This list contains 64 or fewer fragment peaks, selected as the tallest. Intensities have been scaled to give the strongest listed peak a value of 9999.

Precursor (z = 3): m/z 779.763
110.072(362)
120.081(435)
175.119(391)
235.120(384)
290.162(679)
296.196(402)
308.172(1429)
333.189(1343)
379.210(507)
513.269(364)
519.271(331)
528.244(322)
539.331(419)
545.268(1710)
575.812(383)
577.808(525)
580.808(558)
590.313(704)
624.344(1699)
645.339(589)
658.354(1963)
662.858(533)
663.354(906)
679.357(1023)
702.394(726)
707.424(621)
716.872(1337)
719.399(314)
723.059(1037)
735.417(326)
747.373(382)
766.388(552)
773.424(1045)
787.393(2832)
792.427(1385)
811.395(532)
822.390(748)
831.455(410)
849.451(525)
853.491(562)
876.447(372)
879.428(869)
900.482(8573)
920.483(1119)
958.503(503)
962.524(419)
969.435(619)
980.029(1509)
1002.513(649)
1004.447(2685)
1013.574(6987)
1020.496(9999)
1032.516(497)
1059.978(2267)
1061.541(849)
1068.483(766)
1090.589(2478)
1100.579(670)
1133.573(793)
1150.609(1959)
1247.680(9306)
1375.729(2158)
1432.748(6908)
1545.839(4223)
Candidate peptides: {"GLHAGTAALLGGAPHILELPDGTR": "high"}
Formula: C103H169N31O31 | Explained intensity: 68% | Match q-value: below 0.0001 | Source protein: Actin like protein ALP2a (BN1205_076500, B6KB45) | Protein's organism: Toxoplasma gondii | Precursor neutral mass: 2336.267 Da | Order not shown by the fragments: G1-L2, G5-A8, G12-A13, P20-D21, G22-T23
Fragment matches:
110.072(362) immonium H
120.081(435) ?
175.119(391) y1
235.120(384) internal PH
290.162(679) b3-H2O
296.196(402) ?
308.172(1429) b3
333.189(1343) y3
379.210(507) b4
513.269(364) ?
519.271(331) b6-H2O
528.244(322) y5-NH3
539.331(419) ?
545.268(1710) y5
575.812(383) y10(2+)
577.808(525) ?
580.808(558) ?
590.313(704) b7-H2O
624.344(1699) y11(2+)
645.339(589) ?
658.354(1963) y6
662.858(533) b15(2+)
663.354(906) ?
679.357(1023) b8
702.394(726) ?
707.424(621) ?
716.872(1337) y14(2+)
719.399(314) b16(2+)
723.059(1037) y22(3+)
735.417(326) ?
747.373(382) ?
766.388(552) ?
773.424(1045) y15(2+)
787.393(2832) y7
792.427(1385) b9
811.395(532) ?
822.390(748) ?
831.455(410) b18-H2O(2+)
849.451(525) ?
853.491(562) ?
876.447(372) ?
879.428(869) ?
900.482(8573) y8
920.483(1119) ?
958.503(503) ?
962.524(419) b11
969.435(619) ?
980.029(1509) y20(2+)
1002.513(649) ?
1004.447(2685) ?
1013.574(6987) y9
1020.496(9999) ?
1032.516(497) ?
1059.978(2267) ?
1061.541(849) ?
1068.483(766) ?
1090.589(2478) b13
1100.579(670) ?
1133.573(793) y10-NH3
1150.609(1959) y10
1247.680(9306) y11
1375.729(2158) y13
1432.748(6908) y14
1545.839(4223) y15

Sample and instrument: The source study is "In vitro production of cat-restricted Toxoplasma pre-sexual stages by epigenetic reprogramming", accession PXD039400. Organisms in this study: Homo sapiens and Toxoplasma gondii RH. The sample: strain: RH AP2XII-1 mAID / AP2XI-2 mAID; material: infected human foreskin fibroblast cells; genotype: AP2XII-1 and AP2XI-2 conditional double knockdown (auxin-inducible degron); treatment: indole-3-acetic acid (AP2 depletion); time: 48 h; medium: DMEM with 10% fetal bovine serum. The digestion used trypsin. For these measurements the instrument was Q Exactive HF.